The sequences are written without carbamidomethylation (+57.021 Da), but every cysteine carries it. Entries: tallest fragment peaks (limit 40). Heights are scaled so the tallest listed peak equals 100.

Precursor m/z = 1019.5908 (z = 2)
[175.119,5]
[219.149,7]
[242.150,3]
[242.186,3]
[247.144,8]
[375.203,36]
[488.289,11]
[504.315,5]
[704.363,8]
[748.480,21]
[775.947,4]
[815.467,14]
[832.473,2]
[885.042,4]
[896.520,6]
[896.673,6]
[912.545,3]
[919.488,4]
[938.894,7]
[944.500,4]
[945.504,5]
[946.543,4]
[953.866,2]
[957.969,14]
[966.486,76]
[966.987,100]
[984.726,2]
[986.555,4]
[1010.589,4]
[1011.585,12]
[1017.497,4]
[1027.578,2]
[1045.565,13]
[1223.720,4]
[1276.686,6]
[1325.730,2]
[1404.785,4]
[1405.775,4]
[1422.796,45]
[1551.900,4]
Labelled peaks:
504.32  y4
815.47  y7
1011.59  y9
1325.73  y12
1422.80  y13
775.95  y14²⁺
896.52  y16²⁺
247.14  b2
375.20  b3
488.29  b4
1027.58  b9
1223.72  b11
946.54  b17²⁺
1404.79  y13-H2O
1405.78  y13-NH3
219.15  a2
1010.59  prec-H2O²⁺
Top hit: FVQLKPGEKPVPVDQTKK
Conf.: 99%
Alternatives: -
Modified residues: none; Theoretical neutral mass: 2037.1623 Da; Matched intensity: 37%; Backbone bonds with an ion: 9 of 17; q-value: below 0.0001; Organism: Homo sapiens; Order not shown by the fragments: F1-V2, G7-K9, P10-V11, P12-D14, Q15-K17

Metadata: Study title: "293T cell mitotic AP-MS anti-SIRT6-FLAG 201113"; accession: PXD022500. Organism(s): Homo sapiens. Recorded for this sample: strain: HEK293T; material: cells; treatment: paclitaxel (mitotic arrest); time: mitosis; medium: DMEM with 10% fetal bovine serum; extract: anti-FLAG immunoprecipitation, in-gel digest. Peptides were produced with trypsin as the protease. Precursors were fragmented using HCD; instrument: Q Exactive HF.